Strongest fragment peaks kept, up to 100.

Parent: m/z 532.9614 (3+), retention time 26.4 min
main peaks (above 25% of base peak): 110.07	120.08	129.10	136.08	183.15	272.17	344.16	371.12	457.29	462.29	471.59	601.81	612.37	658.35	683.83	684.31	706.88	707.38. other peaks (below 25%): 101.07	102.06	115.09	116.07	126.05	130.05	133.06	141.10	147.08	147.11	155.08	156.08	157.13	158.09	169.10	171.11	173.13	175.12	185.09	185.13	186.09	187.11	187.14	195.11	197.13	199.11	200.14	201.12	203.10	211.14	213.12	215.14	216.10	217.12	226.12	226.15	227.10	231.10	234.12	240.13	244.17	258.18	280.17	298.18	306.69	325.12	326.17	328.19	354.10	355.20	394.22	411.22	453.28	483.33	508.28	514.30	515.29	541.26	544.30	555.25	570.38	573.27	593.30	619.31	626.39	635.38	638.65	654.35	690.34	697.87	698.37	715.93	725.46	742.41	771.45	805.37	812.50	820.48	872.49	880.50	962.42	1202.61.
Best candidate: IAPLDTNTSNIGKPR [high]
Modified residues: none | Molecular formula: C68H117N21O23 | Calculated mass: 1595.8631 Da | Mass error: -0.5 ppm | Matched intensity: 26% | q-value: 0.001 | Organism: Diaphorina citri
Fragment assignments: 471.59 y(13)+++ | 457.29 y(4) | 601.81 y(11)++ | 707.38 b(7)-H2O | 706.88 y(13)++ | 658.35 y(12)++ | 272.17 y(2) | 157.13 a(2) | 771.45 y(7) | 185.13 b(2) | 544.30 y(10)++ | 326.17 int(PLD) | 742.41 y(14)++ | 570.38 y(5) | 1202.61 y(11) | 175.12 y(1) | 541.26 int(PLDTN) | 872.49 y(8) | 698.37 y(13)-NH3++ | 158.09 y(1)-NH3 | 654.35 b(13)-H2O++ | 593.30 y(11)-NH3++ | 697.87 y(13)-H2O++

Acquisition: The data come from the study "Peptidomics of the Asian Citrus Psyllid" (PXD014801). Organism: Diaphorina citri. These are peptides measured without any protease digest. Data acquired on Orbitrap Fusion Lumos.